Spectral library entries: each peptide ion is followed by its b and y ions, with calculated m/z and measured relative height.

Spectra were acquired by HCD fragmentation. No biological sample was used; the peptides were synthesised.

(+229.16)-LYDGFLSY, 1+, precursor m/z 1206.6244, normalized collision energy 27
mz=343.254 | intensity=19 | ann=b1
mz=506.318 | intensity=20 | ann=b2
mz=621.345 | intensity=100 | ann=b3
mz=678.366 | intensity=16 | ann=b4
mz=825.434 | intensity=64 | ann=b5
mz=864.377 | intensity=4 | ann=y7
mz=938.518 | intensity=74 | ann=b6
mz=1025.551 | intensity=44 | ann=b7

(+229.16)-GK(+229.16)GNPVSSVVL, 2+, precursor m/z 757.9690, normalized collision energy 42
mz=132.102 | intensity=3 | ann=y1
mz=231.170 | intensity=10 | ann=y2
mz=287.192 | intensity=3 | ann=b1
mz=456.787 | intensity=51 | ann=b5^2
mz=506.321 | intensity=85 | ann=b6^2
mz=549.837 | intensity=100 | ann=b7^2
mz=593.353 | intensity=70 | ann=b8^2
mz=642.887 | intensity=8 | ann=b9^2
mz=644.450 | intensity=3 | ann=b2
mz=692.422 | intensity=1 | ann=b10^2
mz=701.471 | intensity=3 | ann=b3
mz=815.514 | intensity=18 | ann=b4
mz=912.567 | intensity=3 | ann=b5
mz=1011.635 | intensity=3 | ann=b6
mz=1098.667 | intensity=3 | ann=b7
mz=1185.699 | intensity=3 | ann=b8

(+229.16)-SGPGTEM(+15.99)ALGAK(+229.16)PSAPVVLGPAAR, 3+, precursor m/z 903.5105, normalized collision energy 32
mz=175.119 | intensity=19 | ann=y1
mz=246.156 | intensity=2 | ann=y2
mz=317.202 | intensity=18 | ann=b1
mz=374.224 | intensity=16 | ann=b2
mz=414.246 | intensity=4 | ann=y4
mz=471.267 | intensity=14 | ann=y5
mz=528.298 | intensity=4 | ann=b4
mz=567.835 | intensity=2 | ann=y12^2
mz=584.352 | intensity=7 | ann=y6
mz=629.346 | intensity=7 | ann=b5
mz=683.420 | intensity=6 | ann=y7
mz=746.464 | intensity=23 | ann=y13^2
mz=758.388 | intensity=14 | ann=b6
mz=781.983 | intensity=14 | ann=y14^2
mz=782.488 | intensity=9 | ann=y8
mz=787.934 | intensity=85 | ann=b12^2
mz=810.493 | intensity=35 | ann=y15^2
mz=836.461 | intensity=2 | ann=b13^2
mz=867.035 | intensity=16 | ann=y16^2
mz=879.541 | intensity=31 | ann=y9
mz=879.977 | intensity=5 | ann=b14^2
mz=902.554 | intensity=12 | ann=y17^2
mz=905.424 | intensity=3 | ann=b7
mz=915.495 | intensity=18 | ann=b15^2
mz=950.578 | intensity=8 | ann=y10
mz=1013.556 | intensity=9 | ann=b17^2
mz=1037.610 | intensity=8 | ann=y11
mz=1040.593 | intensity=3 | ann=y19^2
mz=1063.090 | intensity=12 | ann=b18^2
mz=1089.545 | intensity=7 | ann=b9
mz=1119.632 | intensity=12 | ann=b19^2
mz=1134.663 | intensity=100 | ann=y12
mz=1146.566 | intensity=3 | ann=b10
mz=1148.143 | intensity=9 | ann=b20^2
mz=1168.154 | intensity=6 | ann=y22^2
mz=1196.669 | intensity=7 | ann=b21^2
mz=1217.603 | intensity=5 | ann=b11
mz=1232.188 | intensity=2 | ann=b22^2
mz=1267.706 | intensity=5 | ann=b23^2
mz=1491.921 | intensity=5 | ann=y13
mz=1562.958 | intensity=2 | ann=y14
mz=1619.979 | intensity=6 | ann=y15

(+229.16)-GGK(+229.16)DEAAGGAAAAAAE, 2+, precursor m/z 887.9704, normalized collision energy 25
mz=219.098 | intensity=2 | ann=y2
mz=290.135 | intensity=1 | ann=y3
mz=361.172 | intensity=1 | ann=y4
mz=432.209 | intensity=2 | ann=y5
mz=503.246 | intensity=2 | ann=y6
mz=572.822 | intensity=1 | ann=b8^2
mz=601.333 | intensity=1 | ann=b9^2
mz=636.851 | intensity=7 | ann=b10^2
mz=672.370 | intensity=16 | ann=b11^2
mz=688.326 | intensity=2 | ann=y9
mz=707.888 | intensity=38 | ann=b12^2
mz=743.407 | intensity=66 | ann=b13^2
mz=778.925 | intensity=100 | ann=b14^2
mz=814.444 | intensity=81 | ann=b15^2
mz=816.498 | intensity=7 | ann=b4
mz=945.541 | intensity=2 | ann=b5
mz=959.443 | intensity=2 | ann=y12
mz=1016.578 | intensity=1 | ann=b6
mz=1087.615 | intensity=2 | ann=b7
mz=1272.695 | intensity=1 | ann=b10

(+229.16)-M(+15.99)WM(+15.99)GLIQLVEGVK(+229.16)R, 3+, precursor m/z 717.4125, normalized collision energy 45
mz=175.119 | intensity=100 | ann=y1
mz=266.692 | intensity=2 | ann=y2^2
mz=316.226 | intensity=6 | ann=y3^2
mz=344.737 | intensity=96 | ann=y4^2
mz=377.206 | intensity=33 | ann=b1
mz=409.258 | intensity=12 | ann=y5^2
mz=458.793 | intensity=14 | ann=y6^2
mz=532.377 | intensity=30 | ann=y2
mz=563.285 | intensity=12 | ann=b2
mz=579.364 | intensity=28 | ann=y8^2
mz=631.445 | intensity=5 | ann=y3
mz=635.906 | intensity=22 | ann=y9^2
mz=688.467 | intensity=94 | ann=y4
mz=692.448 | intensity=14 | ann=y10^2
mz=720.959 | intensity=24 | ann=y11^2
mz=767.342 | intensity=31 | ann=b4
mz=880.426 | intensity=16 | ann=b5
mz=916.578 | intensity=77 | ann=y6
mz=1029.662 | intensity=67 | ann=y7
mz=1157.720 | intensity=76 | ann=y8
mz=1270.804 | intensity=40 | ann=y9
mz=1383.889 | intensity=8 | ann=y10
mz=1440.910 | intensity=20 | ann=y11

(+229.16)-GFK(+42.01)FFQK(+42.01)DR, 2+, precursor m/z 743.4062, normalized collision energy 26
mz=175.119 | intensity=100 | ann=y1
mz=287.192 | intensity=13 | ann=b1
mz=290.146 | intensity=9 | ann=y2
mz=434.260 | intensity=19 | ann=b2
mz=460.251 | intensity=10 | ann=y3
mz=598.837 | intensity=11 | ann=b7^2
mz=604.366 | intensity=29 | ann=b3
mz=735.378 | intensity=23 | ann=y5
mz=751.434 | intensity=25 | ann=b4
mz=882.447 | intensity=18 | ann=y6
mz=898.502 | intensity=12 | ann=b5
mz=1026.561 | intensity=20 | ann=b6
mz=1052.552 | intensity=16 | ann=y7
mz=1199.621 | intensity=7 | ann=y8
mz=1311.693 | intensity=58 | ann=b8

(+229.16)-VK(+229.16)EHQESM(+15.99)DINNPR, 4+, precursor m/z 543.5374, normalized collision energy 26
mz=272.172 | intensity=21 | ann=y2
mz=307.174 | intensity=5 | ann=y5^2
mz=360.890 | intensity=37 | ann=b5^3
mz=386.215 | intensity=16 | ann=y3
mz=403.905 | intensity=84 | ann=b6^3
mz=408.273 | intensity=11 | ann=b3^2
mz=432.915 | intensity=53 | ann=b7^3
mz=438.206 | intensity=11 | ann=y7^2
mz=476.803 | intensity=89 | ann=b4^2
mz=481.722 | intensity=16 | ann=y8^2
mz=481.927 | intensity=26 | ann=b8^3
mz=500.258 | intensity=84 | ann=y4
mz=520.269 | intensity=100 | ann=b9^3
mz=540.832 | intensity=26 | ann=b5^2
mz=557.964 | intensity=16 | ann=b10^3
mz=595.978 | intensity=11 | ann=b11^3
mz=605.353 | intensity=42 | ann=b6^2
mz=610.272 | intensity=11 | ann=y10^2
mz=613.342 | intensity=26 | ann=y5
mz=633.993 | intensity=5 | ann=b12^3
mz=648.869 | intensity=26 | ann=b7^2
mz=722.387 | intensity=11 | ann=b8^2
mz=728.369 | intensity=53 | ann=y6
mz=779.900 | intensity=37 | ann=b9^2
mz=875.404 | intensity=16 | ann=y7
mz=962.436 | intensity=26 | ann=y8
mz=1091.479 | intensity=11 | ann=y9

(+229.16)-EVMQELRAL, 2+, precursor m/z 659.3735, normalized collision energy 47
mz=132.102 | intensity=13 | ann=y1
mz=203.139 | intensity=10 | ann=y2
mz=359.213 | intensity=90 | ann=b1
mz=458.281 | intensity=100 | ann=b2
mz=472.324 | intensity=48 | ann=y4
mz=558.308 | intensity=3 | ann=b7^2
mz=589.322 | intensity=83 | ann=b3
mz=601.367 | intensity=5 | ann=y5
mz=717.380 | intensity=51 | ann=b4
mz=729.425 | intensity=6 | ann=y6
mz=846.423 | intensity=38 | ann=b5
mz=860.466 | intensity=9 | ann=y7
mz=959.507 | intensity=15 | ann=b6

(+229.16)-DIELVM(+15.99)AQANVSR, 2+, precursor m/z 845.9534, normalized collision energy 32
mz=175.119 | intensity=33 | ann=y1
mz=345.197 | intensity=100 | ann=b1
mz=458.281 | intensity=44 | ann=b2
mz=546.299 | intensity=11 | ann=y5
mz=587.324 | intensity=89 | ann=b3
mz=674.358 | intensity=11 | ann=y6
mz=700.408 | intensity=78 | ann=b4
mz=745.395 | intensity=33 | ann=y7
mz=799.476 | intensity=89 | ann=b5
mz=892.431 | intensity=11 | ann=y8
mz=946.512 | intensity=11 | ann=b6
mz=1104.583 | intensity=11 | ann=y10
mz=1233.626 | intensity=11 | ann=y11
mz=1346.710 | intensity=11 | ann=y12

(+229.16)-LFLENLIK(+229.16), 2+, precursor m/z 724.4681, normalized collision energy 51
mz=343.254 | intensity=100 | ann=b1
mz=376.276 | intensity=35 | ann=y1
mz=489.360 | intensity=13 | ann=y2
mz=490.323 | intensity=62 | ann=b2
mz=602.444 | intensity=5 | ann=y3
mz=603.407 | intensity=22 | ann=b3
mz=716.487 | intensity=2 | ann=y4
mz=732.449 | intensity=23 | ann=b4
mz=845.529 | intensity=2 | ann=y5
mz=846.492 | intensity=13 | ann=b5